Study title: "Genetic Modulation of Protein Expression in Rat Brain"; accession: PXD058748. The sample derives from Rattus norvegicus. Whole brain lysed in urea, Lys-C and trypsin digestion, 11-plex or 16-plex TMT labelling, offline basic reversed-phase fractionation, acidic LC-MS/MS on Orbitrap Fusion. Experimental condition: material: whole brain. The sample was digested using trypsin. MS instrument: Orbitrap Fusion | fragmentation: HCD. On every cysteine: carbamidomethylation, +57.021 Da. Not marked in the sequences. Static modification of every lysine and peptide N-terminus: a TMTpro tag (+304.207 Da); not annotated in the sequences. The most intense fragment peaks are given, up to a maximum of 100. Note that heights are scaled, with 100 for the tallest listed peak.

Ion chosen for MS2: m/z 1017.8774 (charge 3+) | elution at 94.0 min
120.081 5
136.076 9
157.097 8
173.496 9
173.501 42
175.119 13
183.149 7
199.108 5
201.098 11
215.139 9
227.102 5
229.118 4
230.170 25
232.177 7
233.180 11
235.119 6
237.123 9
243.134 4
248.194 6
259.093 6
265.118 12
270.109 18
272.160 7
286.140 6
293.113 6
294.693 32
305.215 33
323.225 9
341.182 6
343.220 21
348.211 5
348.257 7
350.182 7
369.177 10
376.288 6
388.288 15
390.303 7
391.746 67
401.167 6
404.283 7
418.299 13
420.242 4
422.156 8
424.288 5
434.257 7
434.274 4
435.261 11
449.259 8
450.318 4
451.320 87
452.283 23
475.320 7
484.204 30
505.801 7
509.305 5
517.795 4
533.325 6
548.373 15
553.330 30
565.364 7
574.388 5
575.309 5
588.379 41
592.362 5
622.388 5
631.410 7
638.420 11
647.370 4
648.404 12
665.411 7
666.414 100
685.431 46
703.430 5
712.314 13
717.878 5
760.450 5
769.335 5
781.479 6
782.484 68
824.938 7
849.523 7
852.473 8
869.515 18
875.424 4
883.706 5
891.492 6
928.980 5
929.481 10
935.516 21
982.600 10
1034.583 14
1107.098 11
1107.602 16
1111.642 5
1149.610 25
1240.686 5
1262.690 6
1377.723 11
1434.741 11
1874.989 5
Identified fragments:
mz,ion
120.081,imm. F
136.076,imm. Y
215.139,int TL
229.118,int DL
235.119,int PH
237.123,int TY-CO
243.134,int EL
259.093,int EE
265.118,int TY
270.109,int PGD
272.160,int GIT
286.140,int LDG
293.113,int YE
294.693,y2^2+
305.215,tag ion
343.220,y3^2+
369.177,int PGDV
391.746,y4^2+
401.167,int DLDG
422.156,int YEE
424.288,a1
435.261,y5^2+
451.320,y1
452.283,b1
484.204,int PGDVD
553.330,b2
588.379,y2
638.420,a3
648.404,b3-H2O
666.414,b3
685.431,y3
782.484,y4
869.515,y5
935.516,b6
982.600,y6
1034.583,b7
1111.642,y7
1149.610,b8
1240.686,y8
1262.690,b9
1377.723,b10
1434.741,b11
Call: FTLPGDVDLDGITYEELSPPHK
Match probability: 0.99
PTMs: only the fixed ones | Formula: C127[13C]14H217N27[15N]4O43 | Calculated mass: 3050.6098 Da | Error: +0.2 ppm | Matched intensity: 65% | Bond coverage: 17 of 21 | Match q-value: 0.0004 | From protein: NBAS subunit of NRZ tethering complex (Nbas, F1M0U5) | Location: 661-682 | Precursor neutral mass: 3050.610 Da | Stretches of unproven order: P4-D6, I12-Y14